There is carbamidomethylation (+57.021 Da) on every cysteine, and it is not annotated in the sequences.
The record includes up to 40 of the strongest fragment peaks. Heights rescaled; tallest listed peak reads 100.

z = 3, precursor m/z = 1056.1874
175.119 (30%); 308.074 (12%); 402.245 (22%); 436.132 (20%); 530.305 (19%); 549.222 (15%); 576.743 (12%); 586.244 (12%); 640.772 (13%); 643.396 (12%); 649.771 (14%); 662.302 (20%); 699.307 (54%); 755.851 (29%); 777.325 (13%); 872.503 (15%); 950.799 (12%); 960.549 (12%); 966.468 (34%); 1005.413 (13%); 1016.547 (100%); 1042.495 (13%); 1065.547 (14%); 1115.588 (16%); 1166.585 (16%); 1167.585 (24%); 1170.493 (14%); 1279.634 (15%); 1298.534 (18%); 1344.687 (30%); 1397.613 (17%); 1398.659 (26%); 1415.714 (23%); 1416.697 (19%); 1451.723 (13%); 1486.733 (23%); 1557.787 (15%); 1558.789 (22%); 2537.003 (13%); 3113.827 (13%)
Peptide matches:
1. M[Oxidation]CQLLDEYTQVLVAAADNVGSTQLQNIR, probability 99%
Mods: oxidation on M1 | Calculated monoisotopic mass: 3165.5434 Da | Precursor mass error: -1.0 ppm | Matched intensity: 53% | Measured neutral mass: 3165.540 Da | Order taken from the database: M1-C2, E7-T9, L12-V13, D17-V19, G20-S21, T22-Q23, N26-I27
Fragment annotation: y1 175.119 | b2 308.074 | y3 402.245 | b3 436.132 | y4 530.305 | b4 549.222 | y5 643.396 | b5 662.302 | b6 777.325 | y7 872.503 | y9 1016.547 | b9 1170.493 | b10 1298.534 | y12 1344.687 | b11 1397.613 | y13 1415.714 | y14 1486.733 | y15 1557.787 | y15 13C 1558.789

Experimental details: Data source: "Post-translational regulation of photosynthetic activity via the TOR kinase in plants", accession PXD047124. The sample was prepared from Nicotiana benthamiana. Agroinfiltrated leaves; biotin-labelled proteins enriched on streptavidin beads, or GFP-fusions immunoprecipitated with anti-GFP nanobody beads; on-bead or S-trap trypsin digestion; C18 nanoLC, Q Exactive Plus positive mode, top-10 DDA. Sample details: material: leaf; treatment: biotin labelling; time: 2 h; extract: streptavidin enrichment of biotinylated proteins. Protein digestion was performed with trypsin. Fragmented using HCD.